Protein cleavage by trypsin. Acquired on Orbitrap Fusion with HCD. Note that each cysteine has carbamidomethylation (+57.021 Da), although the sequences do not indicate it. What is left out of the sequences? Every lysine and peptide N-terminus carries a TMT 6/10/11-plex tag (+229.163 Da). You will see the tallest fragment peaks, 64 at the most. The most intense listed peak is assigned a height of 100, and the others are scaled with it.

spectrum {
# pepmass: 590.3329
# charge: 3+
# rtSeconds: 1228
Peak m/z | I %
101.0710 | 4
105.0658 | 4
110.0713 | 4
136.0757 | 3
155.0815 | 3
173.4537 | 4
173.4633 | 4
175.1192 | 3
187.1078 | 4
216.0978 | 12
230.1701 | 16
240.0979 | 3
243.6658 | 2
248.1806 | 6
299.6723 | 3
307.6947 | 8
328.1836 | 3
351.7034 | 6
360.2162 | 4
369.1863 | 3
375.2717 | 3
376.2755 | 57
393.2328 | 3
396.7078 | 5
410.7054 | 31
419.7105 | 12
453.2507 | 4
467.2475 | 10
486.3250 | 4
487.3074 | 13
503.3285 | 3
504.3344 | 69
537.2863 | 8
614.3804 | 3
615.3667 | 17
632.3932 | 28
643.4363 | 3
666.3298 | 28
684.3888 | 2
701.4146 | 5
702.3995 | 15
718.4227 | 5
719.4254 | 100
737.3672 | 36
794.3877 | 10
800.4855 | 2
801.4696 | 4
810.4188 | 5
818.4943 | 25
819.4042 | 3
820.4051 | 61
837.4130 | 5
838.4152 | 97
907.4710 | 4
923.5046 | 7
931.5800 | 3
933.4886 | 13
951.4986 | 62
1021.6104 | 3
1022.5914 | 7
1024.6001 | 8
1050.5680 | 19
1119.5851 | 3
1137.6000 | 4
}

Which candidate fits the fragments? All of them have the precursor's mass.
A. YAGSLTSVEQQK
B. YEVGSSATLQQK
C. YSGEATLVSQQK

C, peptide YSGEATLVSQQK. Per candidate, the matched b and y ions number 5 for A, 5 for B and 15 for C.

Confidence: high
Matched peaks: y4 = 719.4254 | b6 = 838.4152 | y2 = 504.3344 | b7 = 951.4986 | b6-H2O = 820.4051 | y1 = 376.2755 | b5 = 737.3672 | y3 = 632.3932 | b4 = 666.3298 | y5 = 818.4943 | b8 = 1050.5680 | y3-NH3 = 615.3667 | whole tag = 230.1701 | y4-NH3 = 702.3995 | b7-H2O = 933.4886 | y2-NH3 = 487.3074 | internal-SQ = 216.0978 | b3 = 537.2863 | a7 = 923.5046 | y4-NH3(2+) = 351.7034 | y4-H2O = 701.4146 | a6 = 810.4188 | b9 = 1137.6000 | y2-H2O = 486.3250 | y5-NH3 = 801.4696 | y4(2+) = 360.2162 | imm Q = 101.0710 | internal-VS = 187.1078 | b9-H2O = 1119.5851 | b1 = 393.2328 | y3-H2O = 614.3804 | imm Y = 136.0757 | y6 = 931.5800 | y5-H2O = 800.4855